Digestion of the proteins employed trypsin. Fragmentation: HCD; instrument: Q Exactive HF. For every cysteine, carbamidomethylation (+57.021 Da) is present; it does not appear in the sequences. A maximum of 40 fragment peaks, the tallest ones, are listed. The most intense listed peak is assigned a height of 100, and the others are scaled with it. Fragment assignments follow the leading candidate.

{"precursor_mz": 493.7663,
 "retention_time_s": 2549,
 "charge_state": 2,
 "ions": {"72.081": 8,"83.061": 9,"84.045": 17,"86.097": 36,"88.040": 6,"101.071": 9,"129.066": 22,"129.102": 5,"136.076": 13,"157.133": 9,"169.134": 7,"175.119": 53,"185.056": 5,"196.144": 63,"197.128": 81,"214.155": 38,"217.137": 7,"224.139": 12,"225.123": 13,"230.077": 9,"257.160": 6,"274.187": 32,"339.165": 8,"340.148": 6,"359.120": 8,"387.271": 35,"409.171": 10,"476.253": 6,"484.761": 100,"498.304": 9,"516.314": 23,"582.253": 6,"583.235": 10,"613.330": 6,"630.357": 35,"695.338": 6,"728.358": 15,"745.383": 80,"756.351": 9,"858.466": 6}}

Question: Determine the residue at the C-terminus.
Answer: Arginine (R)

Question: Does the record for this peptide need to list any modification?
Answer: Nope.

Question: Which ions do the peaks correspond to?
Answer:
  484.76 precursor-H2O++
  745.38 y6+
  175.12 y1+
  214.16 a2+
  86.10 immonium L/I
  630.36 y5+
  387.27 y3+
  274.19 y2+
  516.31 y4+
  84.05 immonium E-H2O
  728.36 y6-NH3+
  225.12 b2-NH3+
  224.14 b2-H2O+
  583.24 b5-NH3+
  101.07 a1+
  498.30 y4-H2O+
  230.08 DN internal
  339.17 b3-H2O+
  359.12 DNE internal
  72.08 immonium V
  88.04 immonium D
  613.33 y5-NH3+
  582.25 b5-H2O+
  858.47 y7+
  257.16 y2-NH3+
  695.34 b6-H2O+
  340.15 b3-NH3+

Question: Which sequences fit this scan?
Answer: QIDNELVR (prob. 0.99)